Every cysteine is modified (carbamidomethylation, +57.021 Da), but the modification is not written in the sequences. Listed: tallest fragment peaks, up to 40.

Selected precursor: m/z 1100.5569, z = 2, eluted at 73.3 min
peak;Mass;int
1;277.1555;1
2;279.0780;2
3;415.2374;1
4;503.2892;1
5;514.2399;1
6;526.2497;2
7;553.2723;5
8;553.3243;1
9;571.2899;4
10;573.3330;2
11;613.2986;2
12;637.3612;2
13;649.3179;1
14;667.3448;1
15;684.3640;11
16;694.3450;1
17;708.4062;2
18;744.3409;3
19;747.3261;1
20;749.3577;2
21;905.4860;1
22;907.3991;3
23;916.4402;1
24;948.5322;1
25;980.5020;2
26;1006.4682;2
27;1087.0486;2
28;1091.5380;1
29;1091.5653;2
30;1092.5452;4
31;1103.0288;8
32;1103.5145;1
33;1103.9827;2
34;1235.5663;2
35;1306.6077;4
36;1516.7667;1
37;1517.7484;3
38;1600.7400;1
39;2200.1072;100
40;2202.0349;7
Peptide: LAGGQGSLPLAGTAVYMTSYSR (confidence 0.90)
Mods: none | Chemical formula: C96H154N26O31S | Theoretical neutral mass: 2199.0994 Da | Error: -0.1 ppm | Bonds covered: 8 of 21 | Source protein: Phosphoribosylformylglycinamidine synthase (purL, A0A1J7BM76) | Residues: 273-294 | Protein's organism: Flavobacterium johnsoniae | Neutral mass: 2199.099 Da
Identified fragments:
- 613.30: y(5)
- 744.34: y(6)
- 907.40: y(7)
- 1006.47: y(8)
- 1235.57: y(11)
- 1306.61: y(12)
- 1516.77: y(14)
- 571.29: b(7)
- 684.36: b(8)
- 553.27: b(7)-H2O
- 667.34: b(8)-NH3
- 948.53: b(11)-NH3
- 1091.57: precursor-H2O^2
- 2200.11: precursor

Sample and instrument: Source organism: Flavobacterium johnsoniae. Conditions of this sample: medium: CYE medium. Cleaved with trypsin. For these measurements the instrument was timsTOF Pro.